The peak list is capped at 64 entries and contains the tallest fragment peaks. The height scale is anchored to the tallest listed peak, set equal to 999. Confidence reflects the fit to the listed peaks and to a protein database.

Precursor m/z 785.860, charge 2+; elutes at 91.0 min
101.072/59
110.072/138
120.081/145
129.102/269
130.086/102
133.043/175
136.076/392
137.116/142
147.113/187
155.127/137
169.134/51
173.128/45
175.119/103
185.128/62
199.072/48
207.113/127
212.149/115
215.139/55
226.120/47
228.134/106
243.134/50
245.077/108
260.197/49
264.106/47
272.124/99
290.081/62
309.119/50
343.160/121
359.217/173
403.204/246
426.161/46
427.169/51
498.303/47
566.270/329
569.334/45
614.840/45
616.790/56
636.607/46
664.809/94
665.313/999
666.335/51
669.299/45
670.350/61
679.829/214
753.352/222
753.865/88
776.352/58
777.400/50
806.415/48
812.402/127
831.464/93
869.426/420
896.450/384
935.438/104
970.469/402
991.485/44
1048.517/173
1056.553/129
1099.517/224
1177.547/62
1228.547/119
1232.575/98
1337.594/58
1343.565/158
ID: AGVDEETGFVYGGNR
Assignment confidence: 99%
PTMs: none; Chemical formula: C67H99N19O25; Intensity explained: 33%; Bonds covered: 9 of 14; Protein: Glycogen debranching enzyme (AGL, P35573); Residues the ladder does not order: A1-V3, F9-V10, G12-N14
Ions assigned: 869.426 (y8) | 970.469 (y9) | 136.076 (Imm-Y) | 566.270 (y5) | 403.204 (y4) | 1099.517 (y10) | 120.081 (Imm-F) | 812.402 (y7) | 343.160 (b4) | 1228.547 (y11) | 228.134 (b3) | 175.119 (y1) | 272.124 (internal-GVD) | 101.072 (a2)

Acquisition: The sample derives from Homo sapiens. The experiment used HCD for fragmentation.